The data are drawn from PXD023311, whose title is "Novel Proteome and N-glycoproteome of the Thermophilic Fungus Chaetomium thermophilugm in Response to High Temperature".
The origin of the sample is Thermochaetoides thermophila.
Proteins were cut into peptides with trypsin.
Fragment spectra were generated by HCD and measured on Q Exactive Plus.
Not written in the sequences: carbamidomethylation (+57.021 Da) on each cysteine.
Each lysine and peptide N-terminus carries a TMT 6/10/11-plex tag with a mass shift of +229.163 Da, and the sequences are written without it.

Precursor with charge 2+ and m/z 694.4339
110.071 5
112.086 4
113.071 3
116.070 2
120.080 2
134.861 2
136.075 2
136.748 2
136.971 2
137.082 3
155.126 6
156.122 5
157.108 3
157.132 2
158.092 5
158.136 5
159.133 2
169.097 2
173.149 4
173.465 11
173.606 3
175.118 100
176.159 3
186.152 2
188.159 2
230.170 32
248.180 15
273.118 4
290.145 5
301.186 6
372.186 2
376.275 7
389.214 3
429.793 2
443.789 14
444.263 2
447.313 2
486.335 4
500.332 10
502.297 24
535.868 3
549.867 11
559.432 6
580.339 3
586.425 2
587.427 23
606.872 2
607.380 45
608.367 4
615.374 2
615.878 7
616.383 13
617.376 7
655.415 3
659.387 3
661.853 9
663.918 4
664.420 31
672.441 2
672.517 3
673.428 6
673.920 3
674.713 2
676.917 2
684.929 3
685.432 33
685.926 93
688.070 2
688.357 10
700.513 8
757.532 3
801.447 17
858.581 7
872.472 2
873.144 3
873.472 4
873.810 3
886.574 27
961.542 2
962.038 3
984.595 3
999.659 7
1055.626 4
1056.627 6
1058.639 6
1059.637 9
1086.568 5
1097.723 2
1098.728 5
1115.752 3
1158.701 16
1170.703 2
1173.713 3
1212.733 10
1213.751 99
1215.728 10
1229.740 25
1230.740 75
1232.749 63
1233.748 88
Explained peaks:
112.086 imm R-17
157.108 y1-18
158.092 y1-17
175.118 y1
230.170 cleaved tag
273.118 y2-17
290.145 y2
372.186 y3-17
389.214 y3
443.789 b4^2
500.332 b5^2
502.297 y4
549.867 b6^2
559.432 a1
587.427 b1
607.380 b7^2
672.517 a2
685.432 precursor-18^2
685.926 precursor-17^2
688.357 y6
700.513 b2
757.532 b3
801.447 y7
858.581 a4
886.574 b4
999.659 b5
1098.728 b6
1213.751 b7
Match: KIGEIVDR
Estimated probability: 0.99
Theoretical neutral mass: 1386.8600 Da; Precursor error: -4.9 ppm; Cleavages seen: 7 of 7; Species: Chaetomium thermophilum; Residues whose order the peaks leave open: none